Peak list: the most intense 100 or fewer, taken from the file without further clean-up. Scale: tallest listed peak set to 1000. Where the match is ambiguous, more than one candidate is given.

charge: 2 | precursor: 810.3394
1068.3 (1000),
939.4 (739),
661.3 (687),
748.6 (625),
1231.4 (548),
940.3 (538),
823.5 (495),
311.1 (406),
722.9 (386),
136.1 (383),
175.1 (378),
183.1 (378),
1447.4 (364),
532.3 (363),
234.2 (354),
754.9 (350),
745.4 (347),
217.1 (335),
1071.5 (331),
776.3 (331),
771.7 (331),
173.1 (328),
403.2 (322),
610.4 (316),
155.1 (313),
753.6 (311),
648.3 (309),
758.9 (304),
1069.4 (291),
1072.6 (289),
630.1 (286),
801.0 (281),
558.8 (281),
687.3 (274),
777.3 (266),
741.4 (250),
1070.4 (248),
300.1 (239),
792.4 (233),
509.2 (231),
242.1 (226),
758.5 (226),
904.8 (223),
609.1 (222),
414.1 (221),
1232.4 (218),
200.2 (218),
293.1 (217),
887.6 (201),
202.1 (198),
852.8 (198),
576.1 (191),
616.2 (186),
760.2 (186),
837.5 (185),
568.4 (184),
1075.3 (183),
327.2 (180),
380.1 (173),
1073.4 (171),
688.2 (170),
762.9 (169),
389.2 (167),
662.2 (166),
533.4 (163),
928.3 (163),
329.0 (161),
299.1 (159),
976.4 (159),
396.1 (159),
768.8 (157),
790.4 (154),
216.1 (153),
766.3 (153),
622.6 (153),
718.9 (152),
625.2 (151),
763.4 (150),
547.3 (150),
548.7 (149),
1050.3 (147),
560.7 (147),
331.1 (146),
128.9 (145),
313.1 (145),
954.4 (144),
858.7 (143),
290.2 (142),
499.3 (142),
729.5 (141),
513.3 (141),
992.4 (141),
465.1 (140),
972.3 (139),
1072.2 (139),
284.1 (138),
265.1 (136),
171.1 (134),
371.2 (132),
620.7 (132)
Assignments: y1 (175.1), y2 (290.2), y3 (403.2), y4 (532.3), y5 (661.3), y6 (776.3), y7 (939.4), y8 (1068.3), y9 (1231.4), y11 (1447.4), b2 (173.1), b4 (389.2), b2-H2O (155.1), b3-H2O (242.1), b4-H2O (371.2), Imm-Y (136.1), y4 13C (533.4), y5 13C (662.2), y7 13C (940.3), y8 13C (1069.4), y9 13C (1232.4)
Possible identities:
* ATSEYEYDEEIDR 99%
Formula: C68H98N16O30
Precursor mass error: +0.5 ppm
Residues the ladder does not order: A1-T2, S3-E4

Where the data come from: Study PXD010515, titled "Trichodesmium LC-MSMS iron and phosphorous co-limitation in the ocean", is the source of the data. The sample material stems from Trichodesmium erythraeum IMS101. Conditions of this sample: strain: IMS101. The protease here was trypsin. Spectrometer: Orbitrap Fusion. Fragments were measured at unit resolution, so match them within 0.5 m/z.